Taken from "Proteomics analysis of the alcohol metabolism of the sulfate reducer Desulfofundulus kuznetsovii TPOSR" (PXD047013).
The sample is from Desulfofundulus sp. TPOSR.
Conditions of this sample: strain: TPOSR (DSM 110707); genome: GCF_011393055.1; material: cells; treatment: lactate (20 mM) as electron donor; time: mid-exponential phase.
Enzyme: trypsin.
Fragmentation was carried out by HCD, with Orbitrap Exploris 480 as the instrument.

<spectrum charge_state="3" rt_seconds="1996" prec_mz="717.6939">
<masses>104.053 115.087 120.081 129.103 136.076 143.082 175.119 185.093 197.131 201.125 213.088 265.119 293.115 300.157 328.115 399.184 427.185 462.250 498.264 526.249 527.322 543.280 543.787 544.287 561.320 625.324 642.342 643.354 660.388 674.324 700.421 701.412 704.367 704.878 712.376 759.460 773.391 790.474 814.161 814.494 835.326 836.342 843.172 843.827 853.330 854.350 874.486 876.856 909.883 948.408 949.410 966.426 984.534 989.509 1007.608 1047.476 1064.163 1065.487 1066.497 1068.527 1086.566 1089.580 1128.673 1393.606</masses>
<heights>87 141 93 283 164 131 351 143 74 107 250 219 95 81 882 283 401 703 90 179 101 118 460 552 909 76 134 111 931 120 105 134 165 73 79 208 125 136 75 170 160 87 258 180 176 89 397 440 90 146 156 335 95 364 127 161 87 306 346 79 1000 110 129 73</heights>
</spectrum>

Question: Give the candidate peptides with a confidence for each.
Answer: EYMDKGELVPDDVVVGMVR
How sure: 99%

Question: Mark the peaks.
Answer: 175.119: y1 +R; 462.250: y4 +GMV; 561.320: y5 +V; 660.388: y6 +V; 759.460: y7 +V; 874.486: y8 +D; 989.509: y9 +D; 1086.566: y10 +P; 543.787: y10++; 293.115: b2 +EY; 853.330: b7; 966.426: b8 +L; 1065.487: b9 +V; 544.287: y5-NH3; 643.354: y6-NH3; 835.326: b7-H2O; 948.408: b8-H2O; 949.410: b8-NH3; 1047.476: b9-H2O; 265.119: a2; 185.093: int. PD-CO; 197.131: int. VP; 213.088: int. PD; 300.157: int. GEL; 328.115: int. PDD; 427.185: int. VPDD; 526.249: int. PDDVV; 625.324: int. PDDVVV; 104.053: M immonium; 136.076: Y immonium; 1066.497: b9 13C